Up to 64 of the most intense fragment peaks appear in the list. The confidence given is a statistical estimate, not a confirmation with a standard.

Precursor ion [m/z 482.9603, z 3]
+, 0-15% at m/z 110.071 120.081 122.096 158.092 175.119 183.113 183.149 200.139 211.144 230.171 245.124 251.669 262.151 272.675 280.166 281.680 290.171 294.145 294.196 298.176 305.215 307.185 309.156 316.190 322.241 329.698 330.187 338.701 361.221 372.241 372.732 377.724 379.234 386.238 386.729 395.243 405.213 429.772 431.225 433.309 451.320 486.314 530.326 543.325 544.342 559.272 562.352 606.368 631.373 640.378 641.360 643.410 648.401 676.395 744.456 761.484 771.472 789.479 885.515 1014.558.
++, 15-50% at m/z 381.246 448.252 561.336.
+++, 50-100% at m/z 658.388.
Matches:
* (tmtpro)-KENLPLSVSR	likely
* K(tmtpro)ENLPLSVSR	unlikely
Ions assigned for the first candidate:
- y1, 175.119
- y2, 262.151
- y3, 361.221
- y4, 448.252
- y5, 561.336
- y6, 658.388
- y6++, 329.698
- y7, 771.472
- y7++, 386.238
- y8, 885.515
- y9, 1014.558
- b1, 433.309
- b2, 562.352
- b2++, 281.680
- b3, 676.395
- b3++, 338.701
- b4, 789.479
- b4++, 395.243
- y1-NH3, 158.092
- y2-NH3, 245.124
- y4-NH3, 431.225
- y5-H2O, 543.325
- y6-H2O, 640.378
- y6-NH3, 641.360
- y7-NH3++, 377.724
- b2-H2O, 544.342
- b2-H2O++, 272.675
- b3-NH3++, 330.187
- b4-NH3++, 386.729
- a3, 648.401
- a4, 761.484
- LP-CO internal, 183.149
- LP internal, 211.144
- PLS-H2O internal, 280.166
- PLS internal, 298.176
- whole tag, 305.215

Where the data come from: The study covers Acyrthosiphon pisum and Mus musculus. The sample: material: tissue membrane protein fraction (pooled TMT mix of six tissues); tmt channels: kidney, heart, brain, liver, brown adipose tissue, white adipose tissue (2 replicates each), tissue mixture; extract: SDC-ACE enriched de-palmitoylated peptides; method: TMTpro labelling, high pH RP fractionation, Orbitrap Exploris 480, HCD; fraction: high pH fraction 04. The proteins were cleaved with trypsin. The data were collected using HCD fragmentation.